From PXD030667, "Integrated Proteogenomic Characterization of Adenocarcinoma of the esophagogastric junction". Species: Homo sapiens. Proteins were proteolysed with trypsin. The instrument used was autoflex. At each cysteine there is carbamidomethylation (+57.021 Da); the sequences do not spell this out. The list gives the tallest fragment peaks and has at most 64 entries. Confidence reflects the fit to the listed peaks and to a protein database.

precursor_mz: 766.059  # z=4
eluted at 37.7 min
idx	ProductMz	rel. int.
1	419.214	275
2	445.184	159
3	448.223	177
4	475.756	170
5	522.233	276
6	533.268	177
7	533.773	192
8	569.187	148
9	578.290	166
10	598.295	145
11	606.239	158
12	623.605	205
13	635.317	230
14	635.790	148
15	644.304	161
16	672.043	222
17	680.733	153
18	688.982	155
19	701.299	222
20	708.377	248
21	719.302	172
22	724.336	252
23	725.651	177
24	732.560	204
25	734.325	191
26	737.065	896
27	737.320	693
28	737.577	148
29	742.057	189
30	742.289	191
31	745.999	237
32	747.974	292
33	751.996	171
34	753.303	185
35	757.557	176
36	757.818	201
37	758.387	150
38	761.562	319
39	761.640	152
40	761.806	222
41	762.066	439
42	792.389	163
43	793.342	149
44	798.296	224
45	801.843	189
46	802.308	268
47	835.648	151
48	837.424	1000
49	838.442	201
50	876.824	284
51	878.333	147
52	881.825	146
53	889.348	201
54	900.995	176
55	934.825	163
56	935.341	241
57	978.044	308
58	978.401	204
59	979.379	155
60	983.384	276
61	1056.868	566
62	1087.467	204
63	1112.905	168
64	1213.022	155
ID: IPNHVFEIDEDCEKDEDSSS[Phospho]LCSQK (moderate, 65%) or IPNHVFEIDEDCEKDEDSS[Phospho]SLCSQK (very weak, 20%) or something unlisted (very weak, 15%)
Same sequence; the site is what is uncertain.
Source protein: Dedicator of cytokinesis protein 11 (DOCK11, Q5JSL3) | Position in protein: 139-163 | Protein's organism: Homo sapiens | Observed mass: 3060.207 Da
Assignments under the best match:
837.424: b7+
761.562: p-H2O++++
876.824: y14++
522.233: y4+
983.384: y24+++
419.214: b7++
802.308: y6+
724.336: int(PNHVFE)
708.377: b6+
635.317: y5+
761.806: p-NH3++++
889.348: y7+
533.773: b9++ M+1
742.289: y18+++
533.268: b9++
475.756: b8++
1112.905: y18++
445.184: y7++